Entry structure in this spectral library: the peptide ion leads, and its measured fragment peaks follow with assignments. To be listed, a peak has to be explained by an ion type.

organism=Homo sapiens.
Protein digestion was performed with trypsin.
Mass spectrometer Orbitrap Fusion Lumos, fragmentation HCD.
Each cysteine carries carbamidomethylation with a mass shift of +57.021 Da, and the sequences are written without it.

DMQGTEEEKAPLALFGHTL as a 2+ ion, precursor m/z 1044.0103
• 219.0794 ... 26 "a2"
• 247.0743 ... 24 "b2"
• 352.1978 ... 29 "y3-H2O"
• 370.2083 ... 55 "y3"
• 375.1329 ... 26 "b3"
• 409.2194 ... 37 "y4-H2O"
• 427.2301 ... 47 "y4"
• 556.2878 ... 28 "y5-H2O"
• 574.2978 ... 50 "y5"
• 687.3817 ... 35 "y6"
• 791.2867 ... 26 "b7"
• 912.4696 ... 20 "y17-NH3^2+"
• 920.3303 ... 18 "b8"
• 921.3319 ... 19 "b8 iso1"
• 950.5472 ... 20 "y9-H2O"
• 951.5463 ... 24 "y9-H2O iso1"
• 968.5547 ... 84 "y9"
• 969.5582 ... 100 "y9 iso1"
• 1039.5918 ... 56 "y10"
• 1119.4608 ... 67 "b10"
• 1120.4635 ... 77 "b10 iso1"
• 1167.6859 ... 20 "y11"
• 1296.7288 ... 20 "y12"
• 1425.7670 ... 19 "y13"
Est. probability: 99%